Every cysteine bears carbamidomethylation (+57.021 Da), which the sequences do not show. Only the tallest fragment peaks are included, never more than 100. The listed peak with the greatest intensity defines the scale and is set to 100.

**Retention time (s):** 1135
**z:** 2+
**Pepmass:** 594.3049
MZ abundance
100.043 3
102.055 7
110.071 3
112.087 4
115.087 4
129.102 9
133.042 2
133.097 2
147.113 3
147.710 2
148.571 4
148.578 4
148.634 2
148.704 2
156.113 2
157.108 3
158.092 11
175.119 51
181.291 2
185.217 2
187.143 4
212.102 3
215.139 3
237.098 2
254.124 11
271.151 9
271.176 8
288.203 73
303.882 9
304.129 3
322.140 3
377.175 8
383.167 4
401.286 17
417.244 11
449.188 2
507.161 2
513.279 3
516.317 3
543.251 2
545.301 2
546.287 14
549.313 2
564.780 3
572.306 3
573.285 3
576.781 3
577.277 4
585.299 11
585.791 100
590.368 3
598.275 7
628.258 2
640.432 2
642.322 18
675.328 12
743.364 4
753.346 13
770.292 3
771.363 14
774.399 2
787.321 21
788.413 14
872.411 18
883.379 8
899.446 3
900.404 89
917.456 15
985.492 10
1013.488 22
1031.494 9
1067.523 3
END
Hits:
#1 NRELEEELR (prob. 0.99)
Calculated monoisotopic mass: 1186.5942 Da; Matched intensity: 77%; Protein's organism: Homo sapiens; Order not shown by the fragments: N1-R2
Assignments:
585.791,precursor-NH3 2+
900.404,b7
288.203,y2
175.119,y1
1013.488,b8
642.322,b5
872.411,a7
917.456,y7
771.363,b6
546.287,y4
788.413,y6
753.346,b6-H2O
675.328,y5
158.092,y1-NH3
254.124,b2-NH3
417.244,y3
585.299,precursor-H2O 2+
985.492,a8
271.151,b2
883.379,b7-NH3
377.175,b6-H2O 2+
271.176,y2-NH3
102.055,Imm-E
112.087,Imm-R-NH3
743.364,a6
383.167,b3-NH3
899.446,y7-H2O
157.108,y1-H2O
513.279,b4

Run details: Species: Homo sapiens. The sample: material: right atrium biopsy; clinical group: mitral valve regurgitation; fraction: 5. Digestion protease: trypsin. Instrument used: Q Exactive. Fragmentation used: HCD.